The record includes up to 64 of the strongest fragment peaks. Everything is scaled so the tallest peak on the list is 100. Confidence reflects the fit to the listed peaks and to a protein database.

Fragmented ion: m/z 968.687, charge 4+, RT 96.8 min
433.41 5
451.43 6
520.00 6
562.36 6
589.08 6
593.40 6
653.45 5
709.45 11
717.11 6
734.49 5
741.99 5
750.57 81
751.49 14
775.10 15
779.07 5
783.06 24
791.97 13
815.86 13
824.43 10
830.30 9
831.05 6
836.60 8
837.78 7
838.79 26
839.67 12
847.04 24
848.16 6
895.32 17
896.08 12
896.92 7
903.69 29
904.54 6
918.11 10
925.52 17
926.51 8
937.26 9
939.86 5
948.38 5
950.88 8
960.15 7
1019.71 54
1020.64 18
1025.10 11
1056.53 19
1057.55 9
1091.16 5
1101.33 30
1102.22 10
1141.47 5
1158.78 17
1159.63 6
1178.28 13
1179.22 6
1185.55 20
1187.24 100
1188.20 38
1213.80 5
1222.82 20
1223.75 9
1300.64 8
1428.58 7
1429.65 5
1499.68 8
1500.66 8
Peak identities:
1187.24: y(18)++
750.57: b(10)++
1019.71: y(15)++
1101.33: y(16)++
1185.55: b(7)
1222.82: y(19)++
1056.53: b(6)
1158.78: y(17)++
925.52: b(5)
775.10: y(11)++
1178.28: y(18)-H2O++
791.97: y(18)+++
709.45: b(3)
918.11: b(13)++
824.43: b(4)
1057.55: b(6) M+1
1499.68: b(10)
1300.64: b(8)
1500.66: b(10) M+1
926.51: b(5) M+1
1428.58: b(9)
562.36: b(2)
589.08: y(8)++
451.43: y(1)
653.45: y(9)++
1429.65: b(9) M+1
734.49: y(16)+++
Leading candidate: [TMTpro]-QEFDTMEDQAGDYTM[Oxidation]LQDQEGDMDHGLK[TMTpro]
Confidence: moderate, 75%
Could also be: [TMTpro]-QEFDTMEDQAGDYTMLQDQEGDM[Oxidation]DHGLK[TMTpro], very weak, 20%

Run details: The sample was obtained from Rattus norvegicus. Sample conditions: material: neurointermediate lobe of pituitary; strain: Sprague Dawley; fraction: 10. Cleaved with trypsin. Tandem mass spectra were obtained on Orbitrap Fusion Lumos by means of CID fragmentation. Fragment m/z values are accurate only to about 0.5.